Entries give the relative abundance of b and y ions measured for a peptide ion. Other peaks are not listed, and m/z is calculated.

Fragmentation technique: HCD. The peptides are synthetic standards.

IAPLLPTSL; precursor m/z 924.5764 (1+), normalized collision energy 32
132.102	1	y1
185.128	2	b2
219.134	7	y2
282.181	34	b3
320.182	6	y3
395.265	57	b4
417.234	100	y4
508.349	21	b5
530.318	19	y5
605.402	1	b6
706.450	1	b7
740.455	21	y7
793.482	1	b8
811.492	2	y8

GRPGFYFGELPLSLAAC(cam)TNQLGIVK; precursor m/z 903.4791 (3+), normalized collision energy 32
147.113	27	y1
214.130	10	b2
246.181	35	y2
359.265	8	y3
413.206	7	b7 2+
416.287	51	y4
506.238	19	b9 2+
515.273	6	b5
516.779	11	y9 2+
529.371	34	y5
562.780	17	b10 2+
611.306	31	b11 2+
644.358	4	y12 2+
657.429	12	y6
667.848	5	b12 2+
678.336	6	b6
711.364	25	b13 2+
767.906	5	b14 2+
771.472	21	y7
792.943	10	y15 2+
803.425	11	b15 2+
825.404	9	b7
838.943	5	b16 2+
872.520	40	y8
1011.468	82	b9
1032.551	69	y9
1097.583	19	y20 2+
1103.588	91	y10
1124.552	100	b10
1174.625	67	y11
1287.709	17	y12
1334.689	12	b12
1374.741	19	y13
1421.721	13	b13
1487.825	6	y14
1584.878	8	y15
1605.842	7	b15
1676.880	7	b16

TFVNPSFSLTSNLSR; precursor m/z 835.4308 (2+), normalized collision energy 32
175.119	3	y1
249.123	56	b2
262.151	4	y2
348.192	12	b3
375.235	1	y3
462.235	4	b4
489.278	3	y4
576.310	8	y5
604.817	15	y11 2+
661.839	2	y12 2+
677.358	17	y6
790.442	10	y7
877.474	29	y8
1024.542	20	y9
1094.552	1	b10
1111.574	18	y10
1208.627	100	y11
1322.670	31	y12
1421.738	11	y13

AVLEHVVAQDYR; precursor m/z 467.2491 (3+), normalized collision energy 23
171.113	18	b2
175.119	1	y1
227.108	1	y3 2+
284.197	1	b3
291.138	1	y4 2+
325.187	1	b6 2+
326.656	2	y5 2+
338.182	16	y2
374.721	1	b7 2+
376.190	1	y6 2+
410.240	1	b8 2+
413.239	1	b4
425.725	1	y7 2+
453.209	4	y3
474.269	1	b9 2+
494.254	15	y8 2+
531.783	1	b10 2+
558.775	8	y9 2+
581.268	6	y4
615.317	100	y10 2+
649.367	6	b6
652.305	11	y5
664.852	8	y11 2+
748.435	2	b7
751.373	8	y6
819.472	1	b8
850.442	3	y7
987.501	1	y8

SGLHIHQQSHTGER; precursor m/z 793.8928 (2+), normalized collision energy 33
175.119	14	y1
361.183	6	y3
395.204	71	b4
462.231	8	y4
508.288	37	b5
540.253	12	y9 2+
596.794	13	y10 2+
599.290	6	y5
645.347	13	b6
665.324	41	y11 2+
686.322	12	y6
721.866	7	y12 2+
773.405	8	b7
814.380	17	y7
901.464	5	b8
942.439	35	y8
1079.498	100	y9
1192.582	34	y10
1329.641	5	y11
1412.667	4	b13

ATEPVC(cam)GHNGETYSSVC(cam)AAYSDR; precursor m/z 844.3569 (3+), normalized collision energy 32
173.092	16	b2
175.119	30	y1
290.146	3	y2
302.135	3	b3
306.143	1	y5 2+
377.178	17	y3
399.187	1	b4
421.677	6	y7 2+
426.687	3	b8 2+
471.211	5	y8 2+
498.256	2	b5
540.241	28	y4
611.278	43	y5
627.264	12	b12 2+
682.315	47	y6
842.346	100	y7
852.367	6	b8
908.881	4	y16 2+
937.392	3	y17 2+
941.415	22	y8
966.410	3	b9
1017.407	6	y18 2+
1028.447	29	y9
1066.942	2	y19 2+
1115.468	58	y20 2+
1115.479	58	y10
1152.474	5	b11
1253.521	8	b12
1278.542	8	y11
1379.590	6	y12
1416.585	2	b13
1508.632	2	y13
1565.654	5	y14
1679.697	5	y15

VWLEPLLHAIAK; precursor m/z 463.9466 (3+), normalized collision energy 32
147.113	14	y1
218.150	16	y2
270.169	6	y5 2+
286.155	32	b2
326.711	4	y6 2+
331.234	6	y3
383.253	6	y7 2+
402.271	13	y4
431.779	100	y8 2+
496.300	3	y9 2+
528.282	2	b4
539.330	27	y5
552.842	4	y10 2+
652.414	35	y6
765.498	12	y7
862.551	63	y8
991.594	10	y9
1104.678	4	y10

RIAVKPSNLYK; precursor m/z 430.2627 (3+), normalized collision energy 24
147.113	24	y1
270.192	2	b2
284.700	2	b5 2+
310.176	5	y2
333.227	8	b6 2+
341.230	12	b3
361.198	93	y6 2+
376.742	3	b7 2+
423.260	7	y3
425.245	13	y7 2+
433.764	6	b8 2+
440.298	100	b4
490.306	15	b9 2+
537.303	5	y4
566.840	6	y10 2+
568.393	63	b5
571.838	8	b10 2+
624.335	15	y5
721.388	80	y6
849.483	2	y7

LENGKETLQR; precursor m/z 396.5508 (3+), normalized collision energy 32
175.119	54	y1
243.134	8	b2
303.178	21	y2
387.727	9	y6 2+
416.262	22	y3
443.237	1	b8 2+
473.259	12	y8 2+
517.309	63	y4
537.781	9	y9 2+
646.352	100	y5
774.447	9	y6
831.468	21	y7